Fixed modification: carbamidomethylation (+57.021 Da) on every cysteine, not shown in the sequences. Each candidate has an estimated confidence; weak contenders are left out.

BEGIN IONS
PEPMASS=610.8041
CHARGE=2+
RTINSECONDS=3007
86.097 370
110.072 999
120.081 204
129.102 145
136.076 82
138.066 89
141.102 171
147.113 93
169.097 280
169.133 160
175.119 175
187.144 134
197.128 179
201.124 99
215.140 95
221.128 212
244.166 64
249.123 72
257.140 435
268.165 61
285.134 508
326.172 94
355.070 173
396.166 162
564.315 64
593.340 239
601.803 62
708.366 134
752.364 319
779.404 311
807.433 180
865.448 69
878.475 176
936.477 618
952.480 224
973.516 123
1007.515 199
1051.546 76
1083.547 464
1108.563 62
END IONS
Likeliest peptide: HFEVDLSAFR 0.99
Modified residues: none
Formula: C56H81N15O16
Matched intensity: 56%
Order taken from the database: L6-F9
Assignments: 175.119 = y1+ +R, 593.340 = y5+, 708.366 = y6+ +D, 807.433 = y7+ +V, 936.477 = y8+ +E, 1083.547 = y9+ +F, 285.134 = b2+ +HF, 396.166 = b3-H2O+, 257.140 = a2+, 601.803 = p-H2O++, 201.124 = int. LS, 86.097 = imm L/I, 110.072 = imm H, 120.081 = imm F

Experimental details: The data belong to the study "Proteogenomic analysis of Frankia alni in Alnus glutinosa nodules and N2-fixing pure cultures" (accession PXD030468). Sample conditions: organism: Frankia alni; strain: ACN14a. Protease: trypsin. These spectra were measured on Q Exactive HF.